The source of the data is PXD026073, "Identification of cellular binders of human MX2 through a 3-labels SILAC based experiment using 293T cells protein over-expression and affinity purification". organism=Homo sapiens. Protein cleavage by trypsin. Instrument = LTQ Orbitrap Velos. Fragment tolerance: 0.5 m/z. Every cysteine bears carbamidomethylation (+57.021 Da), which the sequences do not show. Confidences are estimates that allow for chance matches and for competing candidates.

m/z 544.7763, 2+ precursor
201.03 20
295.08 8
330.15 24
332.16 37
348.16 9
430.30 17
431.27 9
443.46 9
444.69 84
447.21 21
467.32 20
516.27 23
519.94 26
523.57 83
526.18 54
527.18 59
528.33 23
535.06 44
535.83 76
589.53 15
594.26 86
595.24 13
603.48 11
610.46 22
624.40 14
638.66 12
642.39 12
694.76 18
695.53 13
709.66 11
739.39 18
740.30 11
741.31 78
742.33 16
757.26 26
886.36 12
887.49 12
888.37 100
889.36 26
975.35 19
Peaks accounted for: 888.37 y_6 | 594.26 y_4 | 444.69 y_6++ | 741.31 y_5 | 535.83 precursor-H2O++ | 332.16 y_2 | 889.36 y_6 iso1 | 757.26 b_6 | 330.15 b_3-H2O | 447.21 y_3 | 201.03 b_2 | 975.35 y_7 | 739.39 b_6-H2O | 742.33 y_5 iso1 | 595.24 y_4 iso1 | 642.39 b_5 | 886.36 b_7-H2O | 348.16 b_3
Best match: LSFFFDFR(+10)
Match confidence: 99%
Alternatives: nothing close
Chemical formula: C49[13C]6H71N7[15N]4O12; Calculated monoisotopic mass: 1087.5366 Da; Backbone bonds with an ion: 6 of 7; Species: Homo sapiens; Residues the ladder does not order: F7-R8